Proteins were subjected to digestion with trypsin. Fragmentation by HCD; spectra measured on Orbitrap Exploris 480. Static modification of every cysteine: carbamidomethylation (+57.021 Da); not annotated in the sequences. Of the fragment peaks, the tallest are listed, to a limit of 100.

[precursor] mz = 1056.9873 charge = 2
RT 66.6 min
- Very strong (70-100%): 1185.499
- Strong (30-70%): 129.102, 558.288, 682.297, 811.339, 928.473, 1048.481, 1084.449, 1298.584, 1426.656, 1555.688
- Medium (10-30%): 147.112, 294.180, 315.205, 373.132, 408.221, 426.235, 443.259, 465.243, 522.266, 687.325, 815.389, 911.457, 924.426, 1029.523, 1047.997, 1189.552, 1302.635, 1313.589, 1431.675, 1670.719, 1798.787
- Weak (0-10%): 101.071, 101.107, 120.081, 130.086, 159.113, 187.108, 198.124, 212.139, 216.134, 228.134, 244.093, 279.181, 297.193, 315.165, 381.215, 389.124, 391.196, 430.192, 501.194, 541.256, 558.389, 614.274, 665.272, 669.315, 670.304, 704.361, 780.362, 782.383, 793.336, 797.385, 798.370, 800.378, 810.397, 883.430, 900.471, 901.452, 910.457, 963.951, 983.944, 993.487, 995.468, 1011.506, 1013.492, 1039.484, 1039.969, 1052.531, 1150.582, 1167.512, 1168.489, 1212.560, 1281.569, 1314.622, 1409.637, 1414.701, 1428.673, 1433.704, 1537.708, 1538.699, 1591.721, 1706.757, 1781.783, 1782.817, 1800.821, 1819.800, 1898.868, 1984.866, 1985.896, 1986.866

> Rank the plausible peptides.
{"KSVQDEQITCLECGGNFK": "99%"}

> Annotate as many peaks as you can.
immonium Q at 101.071 | a1 at 101.107 | immonium F at 120.081 | y1-H2O at 129.102 | y1-NH3 at 130.086 | y1 at 147.112 | int(SV-CO) at 159.113 | int(SV) at 187.108 | b2-H2O at 198.124 | b2 at 216.134 | int(VQ) at 228.134 | int(QD) at 244.093 | y2 at 294.180 | b3-H2O at 297.193 | int(SVQ) at 315.165 | b3 at 315.205 | int(QDE) at 373.132 | int(CGGN) at 389.124 | y3-NH3 at 391.196 | y3 at 408.221 | b4-NH3 at 426.235 | int(SVQD) at 430.192 | b4 at 443.259 | y4 at 465.243 | int(QDEQ) at 501.194 | y5 at 522.266 | b5-NH3 at 541.256 | b5 at 558.288 | y6-NH3 at 665.272 | b6-H2O at 669.315 | b6-NH3 at 670.304 | y6 at 682.297 | b6 at 687.325 | y7-H2O at 793.336 | b7-H2O at 797.385 | b7-NH3 at 798.370 | y7 at 811.339 | b7 at 815.389 | b8-H2O at 910.457 | b8-NH3 at 911.457 | y8 at 924.426 | b8 at 928.473 | b17^2+ at 983.944 | b9-H2O at 1011.506 | b9 at 1029.523 | prec-H2O^2+ at 1047.997 | prec-NH3^2+ at 1048.481 | y9 at 1084.449 | y10-NH3 at 1168.489 | y10 at 1185.499 | b10 at 1189.552 | y11-NH3 at 1281.569 | y11 at 1298.584 | b11 at 1302.635 | y12-NH3 at 1409.637 | y12 at 1426.656 | b12 at 1431.675 | y13 at 1555.688 | b13 at 1591.721 | y14 at 1670.719 | y15 at 1798.787 | b16 at 1819.800 | y17 at 1984.866

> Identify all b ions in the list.
b2, b3, b4, b5, b6, b7, b8, b9, b10, b11, b12, b13, b16 and b17.

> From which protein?
Nodulation competitiveness transcriptional regulator (rosR, Q1MJI4, Rhizobium johnstonii), residues 70 to 87 (other genes whose proteins hold it: 3).

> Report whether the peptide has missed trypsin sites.
1 left uncut: after K1.

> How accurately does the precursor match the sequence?
From the calculated m/z, 1056.9881, an error of -0.7 ppm follows.